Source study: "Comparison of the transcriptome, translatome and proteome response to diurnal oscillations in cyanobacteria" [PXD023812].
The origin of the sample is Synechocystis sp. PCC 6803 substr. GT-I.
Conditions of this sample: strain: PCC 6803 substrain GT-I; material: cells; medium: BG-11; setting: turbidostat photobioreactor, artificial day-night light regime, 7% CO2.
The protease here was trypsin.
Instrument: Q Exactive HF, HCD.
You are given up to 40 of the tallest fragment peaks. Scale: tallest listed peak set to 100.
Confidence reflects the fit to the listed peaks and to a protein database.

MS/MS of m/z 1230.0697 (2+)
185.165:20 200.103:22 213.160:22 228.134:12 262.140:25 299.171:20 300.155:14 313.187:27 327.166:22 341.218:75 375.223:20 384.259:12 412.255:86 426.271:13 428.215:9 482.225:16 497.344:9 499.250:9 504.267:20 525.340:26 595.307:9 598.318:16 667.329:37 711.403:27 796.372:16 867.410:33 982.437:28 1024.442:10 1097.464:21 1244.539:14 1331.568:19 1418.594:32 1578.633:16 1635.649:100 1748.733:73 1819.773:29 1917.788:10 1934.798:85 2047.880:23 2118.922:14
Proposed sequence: IVQALN[Deamidated]ALGC[Carbamidomethyl]SSFDDAEYEIDK, probability 99%
Modifications: deamidation on N6 and carbamidomethylation on C10; Matched intensity: 91%; Source protein: Ssr1853 protein (ssr1853, P72639); Protein positions: 41-62; Measured neutral mass: 2458.125 Da
Peak assignments:
mz,ion
262.14,y2 +DK
375.22,y3 +I
504.27,y4 +E
667.33,y5 +Y
796.37,y6 +E
867.41,y7 +A
982.44,y8 +D
1097.46,y9 +D
1244.54,y10 +F
1331.57,y11 +S
1418.59,y12 +S
1578.63,y13 +C[Carbamidomethyl]
1635.65,y14 +G
1748.73,y15 +L
1819.77,y16 +A
1934.80,y17 +N[Deamidated]
2047.88,y18 +L
1024.44,y18++
2118.92,y19 +A
213.16,b2 +IV
341.22,b3 +Q
412.26,b4 +A
525.34,b5 +L
711.40,b7 +N[Deamidated]A
185.17,a2
384.26,a4
497.34,a5
200.10,QA internal
228.13,VQ internal
299.17,VQA internal
300.16,ALN[Deamidated] internal
313.19,QAL internal
428.22,QALN[Deamidated] internal